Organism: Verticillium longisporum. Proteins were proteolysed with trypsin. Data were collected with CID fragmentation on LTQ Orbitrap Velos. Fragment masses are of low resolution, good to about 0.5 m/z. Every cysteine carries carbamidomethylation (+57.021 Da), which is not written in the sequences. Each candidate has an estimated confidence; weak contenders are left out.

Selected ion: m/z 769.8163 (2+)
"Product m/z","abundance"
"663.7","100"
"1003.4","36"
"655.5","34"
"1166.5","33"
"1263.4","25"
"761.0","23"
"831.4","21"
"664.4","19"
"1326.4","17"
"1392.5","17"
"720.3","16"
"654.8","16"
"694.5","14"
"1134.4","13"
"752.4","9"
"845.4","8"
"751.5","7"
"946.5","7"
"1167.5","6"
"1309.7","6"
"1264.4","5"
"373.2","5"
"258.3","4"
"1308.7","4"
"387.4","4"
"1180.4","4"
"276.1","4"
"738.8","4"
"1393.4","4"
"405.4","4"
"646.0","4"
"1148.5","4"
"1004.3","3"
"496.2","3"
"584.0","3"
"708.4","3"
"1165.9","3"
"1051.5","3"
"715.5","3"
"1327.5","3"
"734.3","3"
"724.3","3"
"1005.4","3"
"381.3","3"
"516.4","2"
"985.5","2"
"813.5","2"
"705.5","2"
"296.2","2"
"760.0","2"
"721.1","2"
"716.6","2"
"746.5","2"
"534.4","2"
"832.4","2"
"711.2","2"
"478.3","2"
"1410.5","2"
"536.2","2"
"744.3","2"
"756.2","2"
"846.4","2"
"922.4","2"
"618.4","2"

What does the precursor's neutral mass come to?
1537.618 Da, which is the difference m/z − 1.00728 multiplied by 2.

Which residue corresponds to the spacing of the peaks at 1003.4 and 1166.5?
The spacing comes out at 163.1. That corresponds to tyrosine (Y), residue mass 163.1.

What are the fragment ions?
276.1 is y2; 373.2 is b3; 536.2 is b4; 584.0 is y9²⁺; 654.8 is y10-H2O²⁺; 663.7 is y10²⁺; 694.5 is y5; 708.4 is b6; 720.3 is y11²⁺; 761.0 is precursor-H2O²⁺; 813.5 is y6-H2O; 831.4 is y6; 832.4 is y6+i; 845.4 is b7; 846.4 is b7+i; 946.5 is y7; 985.5 is y8-H2O; 1003.4 is y8; 1004.3 is y8+i; 1005.4 is b8; 1134.4 is b9; 1148.5 is y9-H2O; 1166.5 is y9; 1167.5 is y9+i; 1263.4 is b10; 1264.4 is b10+i; 1326.4 is y10; 1327.5 is y10+i; 1392.5 is b11; 1393.4 is b11+i

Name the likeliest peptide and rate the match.
VICYGDHCEEEK 99%

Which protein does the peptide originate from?
WSC domain-containing protein (BN1723_012412, A0A0G4LHJ9), residues 316 to 327; it is shared, with other genes numbering 2.

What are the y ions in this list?
y2, y5, y6, y7, y8, y9, y10 and y11.

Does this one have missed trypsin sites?
There are none.

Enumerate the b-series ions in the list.
b3, b4, b6, b7, b8, b9, b10 and b11.